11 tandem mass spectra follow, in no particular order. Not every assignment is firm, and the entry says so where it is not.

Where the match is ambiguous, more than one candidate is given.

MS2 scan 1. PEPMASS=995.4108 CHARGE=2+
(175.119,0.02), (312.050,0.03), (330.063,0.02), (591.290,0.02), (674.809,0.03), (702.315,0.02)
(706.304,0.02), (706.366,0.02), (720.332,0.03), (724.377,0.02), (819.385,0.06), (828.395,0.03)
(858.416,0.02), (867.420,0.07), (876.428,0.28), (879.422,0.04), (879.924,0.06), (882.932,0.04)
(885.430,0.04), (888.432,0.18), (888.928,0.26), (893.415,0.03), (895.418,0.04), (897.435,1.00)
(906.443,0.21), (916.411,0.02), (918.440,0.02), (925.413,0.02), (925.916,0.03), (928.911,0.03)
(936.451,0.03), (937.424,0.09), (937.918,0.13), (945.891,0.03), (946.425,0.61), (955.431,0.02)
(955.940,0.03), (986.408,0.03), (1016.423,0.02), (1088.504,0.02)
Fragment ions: -
Putative peptide: not identified

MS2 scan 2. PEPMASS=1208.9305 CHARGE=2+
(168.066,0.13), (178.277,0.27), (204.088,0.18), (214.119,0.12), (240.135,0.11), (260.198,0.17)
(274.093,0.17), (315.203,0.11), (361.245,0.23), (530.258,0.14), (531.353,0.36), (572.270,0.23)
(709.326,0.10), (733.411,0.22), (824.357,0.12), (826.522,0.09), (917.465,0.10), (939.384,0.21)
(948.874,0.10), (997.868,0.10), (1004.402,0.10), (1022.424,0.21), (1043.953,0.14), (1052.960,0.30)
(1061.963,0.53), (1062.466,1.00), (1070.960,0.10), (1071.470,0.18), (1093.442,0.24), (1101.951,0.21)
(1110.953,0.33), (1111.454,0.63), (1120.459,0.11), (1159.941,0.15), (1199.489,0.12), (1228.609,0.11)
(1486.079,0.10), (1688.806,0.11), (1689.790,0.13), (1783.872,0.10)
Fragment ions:
260.198	y2
361.245	y3
531.353	y5
572.270	b6
709.326	b7
733.411	y7
824.357	b8
917.465	y9-H3PO4
939.384	b9
1022.424	b10-H3PO4
1159.941	prec-H3PO4^2
1199.489	y11-H3PO4
Putative peptide: VKGGDDHDDT(ph)S(ph)DS(ph)DSDGLTLK 95%

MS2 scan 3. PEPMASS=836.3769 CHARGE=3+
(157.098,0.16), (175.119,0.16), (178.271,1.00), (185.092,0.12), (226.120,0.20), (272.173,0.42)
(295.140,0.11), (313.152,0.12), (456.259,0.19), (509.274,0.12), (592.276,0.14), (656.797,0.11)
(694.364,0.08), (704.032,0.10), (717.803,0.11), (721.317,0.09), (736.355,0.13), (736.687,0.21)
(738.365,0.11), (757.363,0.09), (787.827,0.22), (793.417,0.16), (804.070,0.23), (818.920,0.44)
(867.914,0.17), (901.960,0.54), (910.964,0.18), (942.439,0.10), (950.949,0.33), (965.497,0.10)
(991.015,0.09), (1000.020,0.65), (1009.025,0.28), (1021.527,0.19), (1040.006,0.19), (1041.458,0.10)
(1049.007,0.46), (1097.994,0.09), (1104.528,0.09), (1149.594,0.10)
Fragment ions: -
Putative peptide: no peptide assigned

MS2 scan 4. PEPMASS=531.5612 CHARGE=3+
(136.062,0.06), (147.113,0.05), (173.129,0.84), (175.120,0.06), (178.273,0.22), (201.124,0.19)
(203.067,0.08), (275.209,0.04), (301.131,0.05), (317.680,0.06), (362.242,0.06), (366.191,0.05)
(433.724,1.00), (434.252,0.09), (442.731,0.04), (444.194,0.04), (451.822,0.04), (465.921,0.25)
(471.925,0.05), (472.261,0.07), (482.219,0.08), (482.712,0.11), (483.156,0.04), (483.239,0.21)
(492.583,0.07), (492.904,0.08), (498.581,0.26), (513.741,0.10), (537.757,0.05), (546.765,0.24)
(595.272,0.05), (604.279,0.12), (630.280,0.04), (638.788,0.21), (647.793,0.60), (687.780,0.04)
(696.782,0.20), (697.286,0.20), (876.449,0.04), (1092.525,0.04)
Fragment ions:
147.113	y1
173.129	a2
201.124	b2
203.067	internal SD
275.209	y2
362.242	y3
444.194	y7^2
546.765	y10-H3PO4^2
604.279	y11-H3PO4^2
647.793	y12-H3PO4^2
687.780	y12-H2O^2
696.782	y12^2
697.286	y12^2 13C
876.449	y8-H3PO4
1092.525	y10-H3PO4
Putative peptide: SLSDSESDDS(ph)KSKK 55% / SLSDSES(ph)DDSKSKK 25% / SLSDS(ph)ESDDSKSKK 10% / SLSDSESDDSKS(ph)KK 5%
Same sequence; the site is what is uncertain.

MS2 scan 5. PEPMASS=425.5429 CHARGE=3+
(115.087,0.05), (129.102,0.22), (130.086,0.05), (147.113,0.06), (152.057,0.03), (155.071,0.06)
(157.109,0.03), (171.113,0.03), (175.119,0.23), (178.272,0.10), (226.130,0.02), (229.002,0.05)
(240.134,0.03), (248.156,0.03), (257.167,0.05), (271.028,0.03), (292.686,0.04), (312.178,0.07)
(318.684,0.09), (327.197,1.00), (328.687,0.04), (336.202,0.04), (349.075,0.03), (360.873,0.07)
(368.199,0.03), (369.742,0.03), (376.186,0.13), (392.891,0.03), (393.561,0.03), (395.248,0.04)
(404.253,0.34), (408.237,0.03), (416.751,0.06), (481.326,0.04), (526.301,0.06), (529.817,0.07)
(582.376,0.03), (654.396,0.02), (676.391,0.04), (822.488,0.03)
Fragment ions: -
Putative peptide: unassigned

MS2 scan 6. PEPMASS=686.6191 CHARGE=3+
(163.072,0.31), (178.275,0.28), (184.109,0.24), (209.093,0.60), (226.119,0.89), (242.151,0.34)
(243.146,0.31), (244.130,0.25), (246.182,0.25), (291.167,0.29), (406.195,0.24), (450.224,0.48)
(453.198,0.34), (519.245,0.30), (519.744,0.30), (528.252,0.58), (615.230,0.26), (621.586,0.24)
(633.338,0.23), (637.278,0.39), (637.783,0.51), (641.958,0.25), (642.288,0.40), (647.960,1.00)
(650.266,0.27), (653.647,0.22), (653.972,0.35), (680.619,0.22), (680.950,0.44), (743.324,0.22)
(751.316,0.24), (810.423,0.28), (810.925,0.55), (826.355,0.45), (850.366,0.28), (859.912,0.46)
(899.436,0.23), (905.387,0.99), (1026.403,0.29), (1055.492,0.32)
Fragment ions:
163.072	y2
226.119	b2-NH3
243.146	b2
244.130	internal DK
291.167	y3
406.195	y4
450.224	b7^2
453.198	y9^2
528.252	b9-H3PO4^2
615.230	internal PGTDED
633.338	b5
650.266	y6
680.619	prec-H2O^3
680.950	prec-NH3^3
751.316	y7
899.436	b7
905.387	y9
1055.492	b9-H3PO4
Putative peptide: NKKFDHESS(ph)PGTDEDKSG 65% / NKKFDHES(ph)SPGTDEDKSG 30%
Same sequence; the site is what is uncertain.

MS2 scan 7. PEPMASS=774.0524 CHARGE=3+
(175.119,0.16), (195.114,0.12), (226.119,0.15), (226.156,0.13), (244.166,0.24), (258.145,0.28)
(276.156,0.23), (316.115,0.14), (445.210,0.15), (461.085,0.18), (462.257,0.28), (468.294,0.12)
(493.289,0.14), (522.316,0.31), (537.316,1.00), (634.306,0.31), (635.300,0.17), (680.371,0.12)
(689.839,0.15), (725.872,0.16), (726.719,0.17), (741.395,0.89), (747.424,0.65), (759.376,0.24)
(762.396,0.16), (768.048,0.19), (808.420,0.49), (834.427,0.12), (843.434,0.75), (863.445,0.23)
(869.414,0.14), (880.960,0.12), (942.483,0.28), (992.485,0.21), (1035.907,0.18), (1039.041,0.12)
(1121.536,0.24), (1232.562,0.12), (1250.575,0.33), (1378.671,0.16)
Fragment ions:
195.114	internal PP
258.145	y2-H2O
276.156	y2
462.257	y4
468.294	b4
537.316	b5-H3PO4
634.306	y6
635.300	y6 13C
680.371	b12-H3PO4^2
689.839	y12^2
741.395	prec-H3PO4^3
762.396	y7
768.048	prec-H2O^3
834.427	y15-H2O^2
843.434	y15^2
863.445	y8
880.960	b16-H3PO4^2
942.483	b8
992.485	y9
1121.536	y10
1232.562	y11-H2O
1250.575	y11
1378.671	y12
Putative peptide: TPRIS(ph)PPIKEEETKGDSVEK 90% / T(ph)PRISPPIKEEETKGDSVEK 5%
Same sequence; the site is what is uncertain.

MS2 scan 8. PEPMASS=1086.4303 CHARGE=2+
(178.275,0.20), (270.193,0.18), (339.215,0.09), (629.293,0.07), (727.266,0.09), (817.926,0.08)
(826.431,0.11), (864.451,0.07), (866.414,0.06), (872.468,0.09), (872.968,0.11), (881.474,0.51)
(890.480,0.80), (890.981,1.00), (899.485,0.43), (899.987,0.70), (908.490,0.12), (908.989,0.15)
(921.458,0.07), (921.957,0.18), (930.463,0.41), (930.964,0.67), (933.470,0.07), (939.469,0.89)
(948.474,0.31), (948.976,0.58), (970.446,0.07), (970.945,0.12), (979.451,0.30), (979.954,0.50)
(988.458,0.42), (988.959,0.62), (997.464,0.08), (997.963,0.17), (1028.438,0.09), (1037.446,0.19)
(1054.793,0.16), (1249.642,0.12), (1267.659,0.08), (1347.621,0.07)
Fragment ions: -
Putative peptide: none found

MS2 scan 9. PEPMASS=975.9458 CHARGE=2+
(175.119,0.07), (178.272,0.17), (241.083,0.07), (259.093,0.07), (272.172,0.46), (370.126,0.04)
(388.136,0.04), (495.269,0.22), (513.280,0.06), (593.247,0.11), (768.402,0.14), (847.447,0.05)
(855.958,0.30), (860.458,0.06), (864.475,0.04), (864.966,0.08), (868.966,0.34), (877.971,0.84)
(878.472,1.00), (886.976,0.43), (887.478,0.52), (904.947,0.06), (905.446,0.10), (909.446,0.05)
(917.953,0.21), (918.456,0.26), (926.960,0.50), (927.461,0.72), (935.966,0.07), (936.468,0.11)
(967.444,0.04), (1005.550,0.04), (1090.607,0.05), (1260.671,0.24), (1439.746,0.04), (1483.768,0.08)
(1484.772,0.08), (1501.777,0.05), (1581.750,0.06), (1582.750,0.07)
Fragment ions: -
Putative peptide: unknown

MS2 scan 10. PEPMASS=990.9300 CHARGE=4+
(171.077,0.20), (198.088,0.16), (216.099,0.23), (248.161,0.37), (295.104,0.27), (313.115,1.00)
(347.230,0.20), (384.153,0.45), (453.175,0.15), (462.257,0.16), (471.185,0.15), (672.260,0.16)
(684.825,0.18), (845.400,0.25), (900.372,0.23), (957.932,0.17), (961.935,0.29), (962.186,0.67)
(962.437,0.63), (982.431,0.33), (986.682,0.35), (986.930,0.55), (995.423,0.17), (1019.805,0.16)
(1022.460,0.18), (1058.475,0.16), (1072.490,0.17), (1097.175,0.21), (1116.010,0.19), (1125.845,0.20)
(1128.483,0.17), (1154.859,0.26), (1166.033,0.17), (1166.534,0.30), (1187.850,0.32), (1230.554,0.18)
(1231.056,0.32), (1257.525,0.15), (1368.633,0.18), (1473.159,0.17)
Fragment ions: -
Putative peptide: none found

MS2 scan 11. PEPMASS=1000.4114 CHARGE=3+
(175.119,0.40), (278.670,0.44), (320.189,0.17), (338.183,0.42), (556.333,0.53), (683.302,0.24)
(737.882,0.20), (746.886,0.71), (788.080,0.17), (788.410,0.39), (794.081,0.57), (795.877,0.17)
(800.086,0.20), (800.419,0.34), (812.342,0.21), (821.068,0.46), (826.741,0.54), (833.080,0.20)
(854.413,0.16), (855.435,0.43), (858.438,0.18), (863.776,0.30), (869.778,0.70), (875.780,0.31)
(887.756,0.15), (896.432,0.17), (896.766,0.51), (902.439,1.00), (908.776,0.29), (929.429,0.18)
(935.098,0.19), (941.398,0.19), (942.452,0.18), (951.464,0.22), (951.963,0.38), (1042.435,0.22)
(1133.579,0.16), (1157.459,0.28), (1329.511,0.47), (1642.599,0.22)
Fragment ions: -
Putative peptide: no peptide assigned

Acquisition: The study covers Saccharomyces cerevisiae and Homo sapiens. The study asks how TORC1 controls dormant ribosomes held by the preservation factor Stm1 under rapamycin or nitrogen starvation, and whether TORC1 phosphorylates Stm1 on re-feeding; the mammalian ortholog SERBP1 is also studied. Data were collected on Orbitrap Fusion Lumos.